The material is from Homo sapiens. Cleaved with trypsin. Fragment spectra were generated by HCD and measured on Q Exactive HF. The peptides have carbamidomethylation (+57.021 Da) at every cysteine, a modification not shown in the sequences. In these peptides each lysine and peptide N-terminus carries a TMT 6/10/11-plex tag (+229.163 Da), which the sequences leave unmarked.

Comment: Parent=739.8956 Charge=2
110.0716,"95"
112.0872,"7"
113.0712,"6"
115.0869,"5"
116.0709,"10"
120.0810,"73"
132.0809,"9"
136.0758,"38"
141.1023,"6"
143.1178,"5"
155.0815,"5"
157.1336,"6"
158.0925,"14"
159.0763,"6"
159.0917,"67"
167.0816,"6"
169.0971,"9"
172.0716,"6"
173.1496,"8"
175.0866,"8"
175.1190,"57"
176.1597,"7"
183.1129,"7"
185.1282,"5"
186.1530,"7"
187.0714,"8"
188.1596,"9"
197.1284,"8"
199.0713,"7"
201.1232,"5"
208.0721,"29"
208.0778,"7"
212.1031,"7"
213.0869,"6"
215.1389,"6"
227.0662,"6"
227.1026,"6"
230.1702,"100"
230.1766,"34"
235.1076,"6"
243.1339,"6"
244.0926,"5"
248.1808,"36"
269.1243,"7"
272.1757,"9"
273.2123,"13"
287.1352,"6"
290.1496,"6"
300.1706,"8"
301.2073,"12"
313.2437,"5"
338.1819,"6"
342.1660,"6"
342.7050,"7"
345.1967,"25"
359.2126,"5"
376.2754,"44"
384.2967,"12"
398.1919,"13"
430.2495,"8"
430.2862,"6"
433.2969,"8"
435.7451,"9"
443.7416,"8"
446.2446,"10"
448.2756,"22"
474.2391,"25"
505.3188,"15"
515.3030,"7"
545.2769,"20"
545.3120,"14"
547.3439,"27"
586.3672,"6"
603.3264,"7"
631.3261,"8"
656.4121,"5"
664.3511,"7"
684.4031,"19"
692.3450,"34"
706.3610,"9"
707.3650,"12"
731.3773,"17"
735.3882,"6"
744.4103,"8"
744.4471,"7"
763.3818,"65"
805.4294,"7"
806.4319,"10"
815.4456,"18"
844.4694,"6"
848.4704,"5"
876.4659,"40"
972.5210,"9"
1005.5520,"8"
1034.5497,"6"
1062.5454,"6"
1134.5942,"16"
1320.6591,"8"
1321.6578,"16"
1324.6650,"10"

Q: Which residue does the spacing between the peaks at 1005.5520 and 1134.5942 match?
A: The step is 129.0422; glutamate (E) has residue mass 129.0426 and matches it.

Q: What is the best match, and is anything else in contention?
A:
#1 DEAFALWIER	0.99

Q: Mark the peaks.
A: {"y1": 175.1190, "y4": 603.3264, "y8": 1005.5520, "y9": 1134.5942, "b1": 345.1967, "b2": 474.2391, "b3": 545.2769, "b4": 692.3450, "b5": 763.3818, "b6": 876.4659, "b7": 1062.5454, "y1-NH3": 158.0925, "y2-NH3": 287.1352, "a2": 446.2446, "a4": 664.3511, "a5": 735.3882, "a6": 848.4704, "a7": 1034.5497, "precursor-NH3^2+": 731.3773, "int AFA": 290.1496, "imm(R-NH3)": 112.0872, "imm(F)": 120.0810, "imm(W)": 159.0917, "intact tag": 230.1702}

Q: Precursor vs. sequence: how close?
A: The theoretical m/z is 739.8957, which gives an error of -0.1 ppm.

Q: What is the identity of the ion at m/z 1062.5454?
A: At m/z 1062.5454: b7, corresponding to the first 7 residues (DEAFALW), charge 1+.

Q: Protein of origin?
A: Methylenetetrahydrofolate reductase (NADPH) (MTHFR, P42898), residues 585 to 594.